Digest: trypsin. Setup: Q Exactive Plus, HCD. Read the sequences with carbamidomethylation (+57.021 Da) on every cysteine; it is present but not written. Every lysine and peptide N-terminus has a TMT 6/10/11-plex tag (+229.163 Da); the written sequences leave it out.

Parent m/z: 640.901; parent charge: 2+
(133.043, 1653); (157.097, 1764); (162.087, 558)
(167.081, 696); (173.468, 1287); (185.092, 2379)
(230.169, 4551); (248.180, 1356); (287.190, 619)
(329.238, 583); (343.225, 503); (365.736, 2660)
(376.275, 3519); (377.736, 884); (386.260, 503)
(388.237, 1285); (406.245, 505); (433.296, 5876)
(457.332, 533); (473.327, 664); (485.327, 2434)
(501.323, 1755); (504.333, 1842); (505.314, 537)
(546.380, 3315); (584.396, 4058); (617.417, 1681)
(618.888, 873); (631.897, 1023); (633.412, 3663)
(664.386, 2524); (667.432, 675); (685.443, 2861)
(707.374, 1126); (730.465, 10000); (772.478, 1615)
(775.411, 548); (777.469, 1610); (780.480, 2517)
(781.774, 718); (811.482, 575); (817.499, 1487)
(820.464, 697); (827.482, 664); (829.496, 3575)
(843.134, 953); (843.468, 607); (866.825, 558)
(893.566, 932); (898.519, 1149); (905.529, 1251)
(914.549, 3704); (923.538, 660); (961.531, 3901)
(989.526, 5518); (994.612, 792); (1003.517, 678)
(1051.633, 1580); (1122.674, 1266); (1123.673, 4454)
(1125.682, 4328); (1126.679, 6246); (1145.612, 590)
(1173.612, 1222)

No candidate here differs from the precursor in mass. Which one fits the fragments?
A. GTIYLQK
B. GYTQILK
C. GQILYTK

A fits best. Matched b and y ions by option: 12 for A, 4 for B and 4 for C.

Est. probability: 99%
Fragment annotation:
* 230.169 = tag ion
* 287.190 = b1
* 376.275 = y1
* 388.237 = b2
* 473.327 = a3
* 501.323 = b3
* 504.333 = y2
* 617.417 = y3
* 631.897 = precursor-H2O++
* 664.386 = b4
* 777.469 = b5
* 780.480 = y4
* 893.566 = y5
* 905.529 = b6
* 994.612 = y6